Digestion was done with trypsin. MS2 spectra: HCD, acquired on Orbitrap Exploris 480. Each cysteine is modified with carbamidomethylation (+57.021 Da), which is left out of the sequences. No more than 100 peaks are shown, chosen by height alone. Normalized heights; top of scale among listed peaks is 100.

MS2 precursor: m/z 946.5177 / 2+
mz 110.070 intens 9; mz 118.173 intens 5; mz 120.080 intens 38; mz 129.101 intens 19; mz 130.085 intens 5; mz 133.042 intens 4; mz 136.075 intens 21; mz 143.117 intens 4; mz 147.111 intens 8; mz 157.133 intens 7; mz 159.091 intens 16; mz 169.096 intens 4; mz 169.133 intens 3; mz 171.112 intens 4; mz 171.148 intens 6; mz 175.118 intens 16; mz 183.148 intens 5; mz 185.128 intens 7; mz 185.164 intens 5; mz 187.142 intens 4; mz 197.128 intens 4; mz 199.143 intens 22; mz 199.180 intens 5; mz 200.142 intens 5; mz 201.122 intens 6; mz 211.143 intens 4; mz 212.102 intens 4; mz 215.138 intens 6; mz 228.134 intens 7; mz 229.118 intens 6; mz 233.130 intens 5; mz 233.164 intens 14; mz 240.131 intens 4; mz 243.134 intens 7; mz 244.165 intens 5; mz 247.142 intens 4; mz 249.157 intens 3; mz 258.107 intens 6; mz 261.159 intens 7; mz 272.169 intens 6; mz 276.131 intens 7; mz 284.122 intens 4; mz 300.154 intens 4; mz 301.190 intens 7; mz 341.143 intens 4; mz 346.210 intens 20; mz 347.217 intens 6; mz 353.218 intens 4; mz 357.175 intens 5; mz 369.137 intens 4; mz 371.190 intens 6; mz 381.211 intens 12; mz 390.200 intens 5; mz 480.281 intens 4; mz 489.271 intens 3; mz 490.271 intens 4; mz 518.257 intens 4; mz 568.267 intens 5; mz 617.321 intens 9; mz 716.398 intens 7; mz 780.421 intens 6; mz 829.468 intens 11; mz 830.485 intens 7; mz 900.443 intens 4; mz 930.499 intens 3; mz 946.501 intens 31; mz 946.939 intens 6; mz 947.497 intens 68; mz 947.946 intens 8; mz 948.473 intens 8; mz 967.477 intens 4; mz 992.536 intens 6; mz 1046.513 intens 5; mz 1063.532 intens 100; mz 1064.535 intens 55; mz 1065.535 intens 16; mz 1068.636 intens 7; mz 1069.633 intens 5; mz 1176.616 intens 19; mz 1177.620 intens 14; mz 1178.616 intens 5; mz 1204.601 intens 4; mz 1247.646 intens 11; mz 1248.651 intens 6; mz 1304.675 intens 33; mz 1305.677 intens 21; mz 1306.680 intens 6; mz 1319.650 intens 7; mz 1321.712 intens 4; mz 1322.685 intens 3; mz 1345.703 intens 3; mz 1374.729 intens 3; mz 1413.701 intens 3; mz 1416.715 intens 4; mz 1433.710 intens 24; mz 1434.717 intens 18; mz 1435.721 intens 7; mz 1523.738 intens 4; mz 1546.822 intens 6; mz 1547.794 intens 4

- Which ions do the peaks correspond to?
  immonium F = 120.080; immonium Y = 136.075; internal AL-CO = 157.133; a2 = 171.148; y1 = 175.118; internal LP-CO = 183.148; internal AL = 185.128; b2 = 199.143; internal VT = 201.122; internal LP = 211.143; internal IE-CO = 215.138; internal FI-CO = 233.164; internal IE = 243.134; internal VF = 247.142; internal EGA = 258.107; internal FI = 261.159; internal PGE = 284.122; internal IEG = 300.154; b3 = 346.210; b3 isotope = 347.217; internal IEGA = 371.190; internal FIE = 390.200; internal VFIE = 489.271; y4 = 568.267; b7 = 716.398; y6 = 780.421; b8 = 829.468; parent^2 = 946.501; y8-H2O = 948.473; y9-NH3 = 1046.513; y9 = 1063.532; y9 isotope = 1064.535; y9 2nd isotope = 1065.535; y10 = 1176.616; y10 isotope = 1177.620; y10 2nd isotope = 1178.616; y11 = 1247.646; y11 isotope = 1248.651; y12 = 1304.675; y12 isotope = 1305.677; y12 2nd isotope = 1306.680; y13 = 1433.710; y13 isotope = 1434.717; y13 2nd isotope = 1435.721

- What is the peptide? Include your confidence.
  VVFIEGALPGELVTYER
Confidence: probable

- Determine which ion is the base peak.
  The peak at m/z 1063.532 is y9: the last 9 residues (PGELVTYER), charge 1+.

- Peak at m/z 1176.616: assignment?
  m/z 1176.616 is assigned as y10, that is, the last 10 residues (LPGELVTYER), charge 1+.

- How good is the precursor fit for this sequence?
  That is an error of +6.2 ppm, since the calculated m/z is 946.5118.